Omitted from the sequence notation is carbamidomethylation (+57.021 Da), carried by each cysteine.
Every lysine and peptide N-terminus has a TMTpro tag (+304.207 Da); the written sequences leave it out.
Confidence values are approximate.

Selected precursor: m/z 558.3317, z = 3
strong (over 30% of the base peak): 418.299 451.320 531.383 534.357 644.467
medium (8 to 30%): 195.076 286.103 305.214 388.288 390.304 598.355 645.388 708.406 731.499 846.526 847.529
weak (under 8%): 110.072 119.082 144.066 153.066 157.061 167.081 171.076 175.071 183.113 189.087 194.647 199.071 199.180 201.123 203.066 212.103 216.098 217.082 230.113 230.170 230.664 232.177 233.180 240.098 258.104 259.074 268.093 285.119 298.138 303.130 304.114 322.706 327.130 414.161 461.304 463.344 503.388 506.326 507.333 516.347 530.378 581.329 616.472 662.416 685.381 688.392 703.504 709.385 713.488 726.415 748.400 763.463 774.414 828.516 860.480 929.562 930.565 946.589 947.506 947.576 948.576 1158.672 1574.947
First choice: ILISDTQM[+15.9949]K (prob. 0.99)
Theoretical neutral mass: 1671.9726 Da
Error: +0.4 ppm
Matched intensity: 78%
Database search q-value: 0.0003
Taxon: Python bivittatus
Order not shown by the fragments: none
Identified fragments:
ion	m/z
internal SD-CO	175.071
internal IS-H2O	183.113
internal DT-CO	189.087
internal DT-H2O	199.071
internal IS	201.123
internal SD	203.066
internal TQ-H2O	212.103
internal DT	217.082
internal TQ	230.113
internal SDT-H2O	286.103
internal SDT	304.114
whole tag	305.214
a1+	390.304
b1+	418.299
y1+	451.320
a2+	503.388
b2+	531.383
y2-CH4SO+	534.357
y2-NH3+	581.329
y2+	598.355
a3+	616.472
b3+	644.467
y3-CH4SO+	662.416
a4+	703.504
y3-H2O+	708.406
y3-NH3+	709.385
b4-H2O+	713.488
y3+	726.415
b4+	731.499
y4-CH4SO+	763.463
b5-H2O+	828.516
b5+	846.526
b6-H2O+	929.562
b6+	947.576
b8-CH4SO+	1158.672

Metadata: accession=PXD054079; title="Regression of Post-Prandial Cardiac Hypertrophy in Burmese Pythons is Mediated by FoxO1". The sample derives from Python bivittatus. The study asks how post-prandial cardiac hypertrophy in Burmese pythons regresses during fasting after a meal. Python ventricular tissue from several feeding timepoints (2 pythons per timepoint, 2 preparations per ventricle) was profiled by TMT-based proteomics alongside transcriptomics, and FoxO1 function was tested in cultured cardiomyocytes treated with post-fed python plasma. Sample conditions: material: heart ventricle tissue; mixed: pooled feeding timepoints (TMT multiplex). Peptides were generated by digestion with trypsin. Mass spectrometer used: Q Exactive HF-X. Peaks come from MaxQuant's processed lists, in which most multiply charged fragments are given as 1+.